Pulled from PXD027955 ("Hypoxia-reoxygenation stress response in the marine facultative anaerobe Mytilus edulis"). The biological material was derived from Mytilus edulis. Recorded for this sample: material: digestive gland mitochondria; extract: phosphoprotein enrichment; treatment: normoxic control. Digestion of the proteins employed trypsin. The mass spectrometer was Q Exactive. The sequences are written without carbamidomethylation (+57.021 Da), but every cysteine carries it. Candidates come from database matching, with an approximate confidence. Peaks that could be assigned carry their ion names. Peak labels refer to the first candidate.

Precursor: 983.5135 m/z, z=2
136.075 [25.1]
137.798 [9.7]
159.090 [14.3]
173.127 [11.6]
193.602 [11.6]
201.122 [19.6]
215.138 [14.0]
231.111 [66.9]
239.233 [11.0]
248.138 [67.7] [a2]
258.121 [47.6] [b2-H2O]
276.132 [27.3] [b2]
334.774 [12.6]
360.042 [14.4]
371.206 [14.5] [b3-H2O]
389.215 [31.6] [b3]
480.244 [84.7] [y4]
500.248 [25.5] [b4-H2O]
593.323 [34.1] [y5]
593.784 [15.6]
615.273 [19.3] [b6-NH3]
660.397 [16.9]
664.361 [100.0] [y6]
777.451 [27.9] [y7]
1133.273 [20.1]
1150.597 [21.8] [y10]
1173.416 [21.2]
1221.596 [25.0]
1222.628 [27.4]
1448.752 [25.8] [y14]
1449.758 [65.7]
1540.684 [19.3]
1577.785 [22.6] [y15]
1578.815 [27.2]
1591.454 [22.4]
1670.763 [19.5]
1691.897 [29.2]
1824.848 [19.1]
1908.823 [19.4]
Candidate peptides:
1. QFIEGGLANCVLALGFEK (90%)
Molecular formula: C89H140N22O26S
Monoisotopic mass: 1965.0030 Da
Bond coverage: 8 of 17
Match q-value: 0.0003